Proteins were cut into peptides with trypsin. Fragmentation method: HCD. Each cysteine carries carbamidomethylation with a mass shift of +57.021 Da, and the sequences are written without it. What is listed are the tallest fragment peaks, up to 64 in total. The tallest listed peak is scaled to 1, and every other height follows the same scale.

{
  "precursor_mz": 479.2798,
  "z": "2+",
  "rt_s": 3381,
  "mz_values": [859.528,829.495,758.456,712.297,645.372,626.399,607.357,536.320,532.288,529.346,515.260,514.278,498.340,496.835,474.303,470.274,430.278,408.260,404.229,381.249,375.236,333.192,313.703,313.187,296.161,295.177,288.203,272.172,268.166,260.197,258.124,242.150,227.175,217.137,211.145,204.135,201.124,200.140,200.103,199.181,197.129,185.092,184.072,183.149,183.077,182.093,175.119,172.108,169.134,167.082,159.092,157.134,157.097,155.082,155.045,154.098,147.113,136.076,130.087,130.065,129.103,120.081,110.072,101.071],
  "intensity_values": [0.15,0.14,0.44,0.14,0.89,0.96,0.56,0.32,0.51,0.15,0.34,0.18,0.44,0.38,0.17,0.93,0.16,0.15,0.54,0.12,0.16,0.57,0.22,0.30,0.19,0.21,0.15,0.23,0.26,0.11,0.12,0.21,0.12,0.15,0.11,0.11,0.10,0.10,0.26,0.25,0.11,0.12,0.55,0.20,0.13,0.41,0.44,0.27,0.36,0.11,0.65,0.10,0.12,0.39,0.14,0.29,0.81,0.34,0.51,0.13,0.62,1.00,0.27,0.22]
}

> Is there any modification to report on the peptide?
The answer is no.

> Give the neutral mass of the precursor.
956.545 Da [(m/z − 1.00728) × 2].

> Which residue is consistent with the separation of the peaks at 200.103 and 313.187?
The gap amounts to 113.084; the matching residue is leucine or isoleucine (L/I) at residue mass 113.084.

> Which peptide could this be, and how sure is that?
QAILQAWK (99%)

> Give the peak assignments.
y1 147.11; y2 333.19; y3 404.23; y4 532.29; y5 645.37; y6 758.46; y7 829.50; b2 200.10; b3 313.19; y1-H2O 129.10; y1-NH3 130.09; y4-H2O 514.28; y4-NH3 515.26; b2-H2O 182.09; b2-NH3 183.08; b3-H2O 295.18; b3-NH3 296.16; b4-H2O 408.26; b5-H2O 536.32; b6-H2O 607.36; a1 101.07; a2 172.11; parent-H2O 2+ 470.27; int(IL-CO) 199.18; int(IL) 227.18; int(LQ) 242.15; int(AW) 258.12; imm(W) 159.09

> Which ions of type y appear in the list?
y1, y2, y3, y4, y5, y6 and y7.